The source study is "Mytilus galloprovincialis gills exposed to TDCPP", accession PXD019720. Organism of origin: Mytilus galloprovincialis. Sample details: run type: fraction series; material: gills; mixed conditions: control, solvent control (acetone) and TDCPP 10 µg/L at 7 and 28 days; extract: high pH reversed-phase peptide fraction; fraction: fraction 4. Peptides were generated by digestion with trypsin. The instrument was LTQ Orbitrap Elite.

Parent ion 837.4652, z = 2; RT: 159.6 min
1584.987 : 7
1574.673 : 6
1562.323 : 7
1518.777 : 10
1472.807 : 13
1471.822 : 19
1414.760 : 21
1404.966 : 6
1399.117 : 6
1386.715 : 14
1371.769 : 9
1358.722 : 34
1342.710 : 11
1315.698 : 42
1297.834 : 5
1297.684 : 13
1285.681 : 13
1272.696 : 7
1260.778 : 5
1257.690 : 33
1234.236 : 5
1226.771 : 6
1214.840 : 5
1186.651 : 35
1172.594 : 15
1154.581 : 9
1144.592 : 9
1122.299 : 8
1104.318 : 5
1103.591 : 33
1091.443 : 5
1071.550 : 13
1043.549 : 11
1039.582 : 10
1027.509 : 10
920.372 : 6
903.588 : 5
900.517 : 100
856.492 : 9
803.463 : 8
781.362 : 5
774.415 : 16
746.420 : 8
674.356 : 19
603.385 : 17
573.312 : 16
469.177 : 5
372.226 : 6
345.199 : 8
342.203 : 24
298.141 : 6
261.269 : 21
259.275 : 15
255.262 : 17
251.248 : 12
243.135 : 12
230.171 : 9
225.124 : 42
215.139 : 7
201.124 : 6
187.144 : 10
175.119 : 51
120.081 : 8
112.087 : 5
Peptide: (+42.01)-SIVEFRPAETLTIR
Confidence: 0.99
Formula: C75H124N20O23
Theoretical neutral mass: 1672.9148 Da
Explained intensity: 55%
Backbone bonds with an ion: 8 of 13
Organism: Mytilus galloprovincialis
Observed mass: 1672.916 Da
Ions assigned: immonium R-NH3 112.087, immonium F 120.081, y1 175.119, a2 215.139, b2-H2O 225.124, b2 243.135, int(PAE) 298.141, b3 342.203, y3-NH3 372.226, y5 603.385, a6 746.420, b6 774.415, y7 803.463, y8 900.517, y9-NH3 1039.582, a9 1043.549, b9 1071.550, b10-H2O 1154.581, b10 1172.594, y10-NH3 1186.651, a11 1257.690, b11 1285.681, y11-NH3 1315.698, y12-NH3 1414.760